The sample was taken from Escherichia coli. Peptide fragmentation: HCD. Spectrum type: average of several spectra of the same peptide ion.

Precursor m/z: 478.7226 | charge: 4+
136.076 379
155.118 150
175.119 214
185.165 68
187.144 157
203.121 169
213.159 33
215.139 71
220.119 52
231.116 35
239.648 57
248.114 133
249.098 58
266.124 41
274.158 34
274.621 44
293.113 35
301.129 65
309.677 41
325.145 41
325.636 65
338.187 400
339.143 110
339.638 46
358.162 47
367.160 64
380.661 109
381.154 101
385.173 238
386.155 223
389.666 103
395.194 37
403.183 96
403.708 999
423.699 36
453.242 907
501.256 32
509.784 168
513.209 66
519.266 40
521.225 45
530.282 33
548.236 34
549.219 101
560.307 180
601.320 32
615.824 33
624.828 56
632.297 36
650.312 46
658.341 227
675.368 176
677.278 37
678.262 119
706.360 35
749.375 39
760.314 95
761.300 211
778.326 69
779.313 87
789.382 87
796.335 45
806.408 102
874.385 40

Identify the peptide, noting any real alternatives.
QHHYETIVMGAS(ph)FRR
Assignment confidence: firm, 99%

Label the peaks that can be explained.
403.71 = y7-H3PO4++; 453.24 = y8-H3PO4++; 338.19 = y6-H3PO4++; 136.08 = imm Y; 385.17 = b3-H2O; 386.16 = b3-NH3; 175.12 = y1; 560.31 = y10-H3PO4++; 675.37 = y6-H3PO4; 203.12 = int(VM-CO); 509.78 = y9-H3PO4++; 187.14 = int(TI-CO); 248.11 = b2-H2O; 678.26 = b5-NH3; 339.14 = b5-H2O++; 389.67 = b6-H2O++; 806.41 = y7-H3PO4; 549.22 = b4-NH3; 403.18 = b3; 779.31 = b6-NH3; 215.14 = int(TI); 778.33 = b6-H2O; 185.17 = int(IV-CO); 301.13 = int(HY); 249.10 = b2-NH3; 239.65 = y3++; 624.83 = y11-H3PO4++; 339.64 = b5-NH3++; 796.34 = b6; 274.62 = b4-H2O++; 309.68 = y5-H3PO4++; 266.12 = b2; 677.28 = b5-H2O; 706.36 = y12-H3PO4++; 293.11 = int(YE); 231.12 = int(VM); 548.24 = b4-H2O; 274.16 = y4-H3PO4++; 213.16 = int(IV)

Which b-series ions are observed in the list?
b2, b3 and b6.

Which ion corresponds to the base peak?
The ion y7-H3PO4++ accounts for m/z 403.708: the last 7 residues (MGASFRR), charge 2+ after loss of phosphoric acid.

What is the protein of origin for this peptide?
Transaldolase A (talA, P0A867), residues 214 to 228.

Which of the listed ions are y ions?
y1 and y3.